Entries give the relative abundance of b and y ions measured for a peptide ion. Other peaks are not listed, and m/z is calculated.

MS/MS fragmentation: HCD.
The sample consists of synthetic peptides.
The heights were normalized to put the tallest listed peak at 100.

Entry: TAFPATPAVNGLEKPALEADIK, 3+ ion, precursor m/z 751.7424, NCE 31
147.113 16 y1+
173.092 60 b2+
260.197 36 y2+
320.160 15 b3+
375.224 5 y3+
417.213 8 b4+
428.742 4 y8++
446.261 9 y4+
488.250 2 b5+
492.790 2 y9++
575.304 4 y5+
642.364 3 y12++
688.388 6 y6+
699.375 7 b14++
748.920 8 y14++
759.425 3 y7+
784.438 6 y15++
832.965 100 y16++
856.477 35 y8+
883.488 30 y17++
919.007 23 y18++
967.533 77 y19++
984.572 9 y9+
997.515 20 b20++
1041.068 5 y20++
1076.586 3 y21++
1113.615 7 y10+
1283.721 6 y12+
1397.763 8 y13+
1496.832 2 y14+
1664.922 4 y16+

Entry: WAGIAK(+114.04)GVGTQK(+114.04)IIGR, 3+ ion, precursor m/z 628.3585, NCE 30
175.119 18 y1+
232.140 67 y2+
258.124 60 b2+
315.145 41 b3+
345.224 52 y3+
350.727 6 y5++
371.206 6 b6++
458.309 45 y4+
465.280 9 y7++
493.791 15 y8++
571.836 13 y10++
692.905 50 y11++
700.446 38 y5+
728.423 77 y12++
741.404 12 b6+
784.965 12 y13++
798.426 11 b7+
813.476 100 y14++
828.505 25 y6+
848.995 53 y15++
897.494 14 b8+
929.553 18 y7+
954.516 7 b9+
986.574 82 y8+
1085.643 13 y9+
1142.664 67 y10+

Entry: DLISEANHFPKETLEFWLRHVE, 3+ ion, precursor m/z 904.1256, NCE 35
148.060 13 y1+
229.118 100 b2+
247.129 8 y2+
342.202 22 b3+
384.188 12 y3+
429.234 7 b4+
493.764 4 y7++
540.289 19 y4+
558.277 7 b5+
629.314 4 b6+
653.373 18 y5+
691.341 8 b12++
729.872 3 y11++
793.920 4 y12++
798.407 3 b14++
839.452 32 y6+
842.446 22 y13++
880.416 11 b8+
915.981 14 y14++
936.462 4 b16++
984.510 10 y15++
986.521 33 y7+
1027.484 10 b9+
1041.531 8 y16++
1077.050 13 y17++
1115.563 28 y8+
1141.571 9 y18++
1164.095 3 b19++
1185.087 49 y19++
1228.647 8 y9+
1232.624 4 b20++
1241.629 12 y20++
1329.695 11 y10+

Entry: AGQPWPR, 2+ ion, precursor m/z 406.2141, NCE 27
129.066 11 b2+
175.119 2 y1+
257.124 8 b3+
272.172 15 y2+
278.156 16 y4++
458.251 5 y3+
555.304 100 y4+
683.362 2 y5+
740.384 2 y6+

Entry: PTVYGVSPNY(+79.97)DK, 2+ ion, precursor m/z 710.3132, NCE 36
147.113 5 y1+
199.108 45 b2+
262.140 4 y2+
298.176 16 b3+
461.239 2 b4+
505.169 24 y3+
518.261 2 b5+
619.212 15 y4+
716.265 100 y5+
803.297 56 y6+
902.366 7 y7+
959.387 32 y8+
1122.450 26 y9+
1221.519 8 y10+
1322.566 3 y11+

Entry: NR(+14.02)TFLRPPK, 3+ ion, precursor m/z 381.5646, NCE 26
147.113 3 y1+
193.611 1 b3++
244.166 5 y2+
285.167 5 b2+
305.705 1 y5++
341.218 12 y3+
379.240 1 y6++
386.215 15 b3+
401.738 100 b6++
429.763 2 y7++
450.264 93 b7++
497.319 10 y4+
498.791 7 b8++
514.822 1 y8++
533.283 18 b4+
610.404 11 y5+
646.367 4 b5+
757.472 2 y6+

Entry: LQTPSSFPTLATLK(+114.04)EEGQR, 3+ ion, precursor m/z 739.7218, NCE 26
175.119 4 y1+
242.150 55 b2+
343.198 32 b3+
360.199 5 y3+
430.715 3 y6++
487.257 3 y7++
489.242 5 y4+
537.781 5 y8++
573.299 2 y9++
618.284 10 y5+
629.841 1 y10++
728.891 15 y12++
761.383 1 b7+
802.426 8 y13++
845.942 4 y14++
860.422 14 y6+
889.458 7 y15++
929.483 8 b16++
937.984 100 y16++
957.994 5 b17++
959.483 2 b9+
973.506 6 y7+
988.508 70 y17++
1052.537 2 y18++
1074.554 11 y8+
1145.591 10 y9+
1258.675 2 y10+
1359.723 2 y11+
1456.775 13 y12+

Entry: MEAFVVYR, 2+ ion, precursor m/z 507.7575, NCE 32
175.119 18 y1+
261.090 59 b2+
332.127 28 b3+
338.182 9 y2+
437.251 27 y3+
479.196 1 b4+
536.319 40 y4+
683.388 42 y5+
754.425 100 y6+
883.467 32 y7+

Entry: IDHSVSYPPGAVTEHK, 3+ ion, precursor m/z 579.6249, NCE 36
147.113 28 y1+
229.118 2 b2+
284.172 35 y2+
366.177 21 b3+
413.214 9 y3+
419.725 36 y8++
453.209 18 b4+
468.251 44 y9++
514.262 21 y4+
552.278 16 b5+
613.330 14 y5+
639.310 28 b6+
684.367 9 y6+
741.389 41 y7+
802.373 30 b7+
838.442 100 y8+
935.495 12 y9+

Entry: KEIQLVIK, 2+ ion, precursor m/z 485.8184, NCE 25
147.113 53 y1+
258.145 7 b2+
260.197 36 y2+
306.689 2 b5++
356.224 4 b6++
359.265 9 y3+
371.229 8 b3+
472.349 9 y4+
499.287 4 b4+
600.408 17 y5+
612.372 16 b5+
711.440 40 b6+
713.492 73 y6+
824.524 38 b7+
842.535 100 y7+

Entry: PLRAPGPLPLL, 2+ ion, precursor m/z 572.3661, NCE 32
132.102 1 y1+
211.144 31 b2+
245.186 6 y2+
296.682 1 b6++
342.239 44 y3+
345.208 12 b7++
367.245 3 b3+
401.750 21 b8++
438.282 3 b4+
450.277 39 b9++
506.819 5 b10++
592.357 9 b6+
689.409 3 b7+
706.450 2 y7+
802.493 100 b8+
933.588 3 y9+
1012.630 3 b10+
1046.672 2 y10+

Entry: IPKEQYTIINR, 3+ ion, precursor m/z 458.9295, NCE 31
175.119 6 y1+
201.627 2 y3++
211.144 2 b2+
258.169 2 y4++
289.162 9 y2+
380.205 1 b6++
402.246 42 y3+
430.729 2 b7++
468.282 1 b4+
515.330 33 y4+
582.822 22 y9++
596.340 5 b5+
616.378 28 y5+
631.349 100 y10++
779.441 12 y6+
860.451 4 b7+
907.500 10 y7+
973.535 2 b8+
1036.542 24 y8+
1164.637 2 y9+

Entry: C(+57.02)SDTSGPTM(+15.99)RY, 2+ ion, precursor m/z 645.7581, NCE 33
182.081 29 y1+
248.070 59 b2+
338.182 15 y2+
342.163 6 y5++
363.097 60 b3+
464.145 18 b4+
586.265 8 y4+
683.318 65 y5+
740.340 100 y6+
827.372 97 y7+
928.419 51 y8+
1043.446 63 y9+
1130.478 22 y10+